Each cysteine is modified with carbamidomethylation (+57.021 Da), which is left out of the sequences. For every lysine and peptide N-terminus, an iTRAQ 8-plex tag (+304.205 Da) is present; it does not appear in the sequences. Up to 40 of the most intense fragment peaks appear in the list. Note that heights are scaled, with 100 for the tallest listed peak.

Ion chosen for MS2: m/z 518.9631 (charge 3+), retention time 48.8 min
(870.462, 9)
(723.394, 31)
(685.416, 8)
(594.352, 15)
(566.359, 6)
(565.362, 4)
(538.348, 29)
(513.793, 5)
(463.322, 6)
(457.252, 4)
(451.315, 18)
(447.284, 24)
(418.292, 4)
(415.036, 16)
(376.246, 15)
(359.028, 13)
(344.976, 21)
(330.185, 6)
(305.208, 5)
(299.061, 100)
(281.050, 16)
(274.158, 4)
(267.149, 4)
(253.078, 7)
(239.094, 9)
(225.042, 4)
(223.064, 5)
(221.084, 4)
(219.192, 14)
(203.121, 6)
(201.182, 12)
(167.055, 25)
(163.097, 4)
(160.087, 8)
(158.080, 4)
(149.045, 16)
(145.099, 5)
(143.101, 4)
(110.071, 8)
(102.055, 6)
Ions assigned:
y1: 451.32
y2: 538.35
y3: 685.42
b1: 376.25
b2: 447.28
b3: 594.35
b4: 723.39
b5: 870.46
a3: 566.36
imm(E): 102.06
Matches:
- AAFEFFSK (very strong)
Mods: only the fixed ones; Formula: C61[13C]14H111N15[15N]2O18; Theoretical neutral mass: 1553.8703 Da; Backbone bonds with an ion: 7 of 7; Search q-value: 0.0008; Protein match: Xylose isomerase (C7M84_007987, A0A3R7PJ76)

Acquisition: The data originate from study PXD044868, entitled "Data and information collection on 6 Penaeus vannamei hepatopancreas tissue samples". Material from Penaeus vannamei was analysed. Conditions of this sample: material: hepatopancreas; treatment: white spot syndrome virus infection; time: 12 h post infection. Digestion: trypsin. Instrument for these spectra: Q Exactive HF.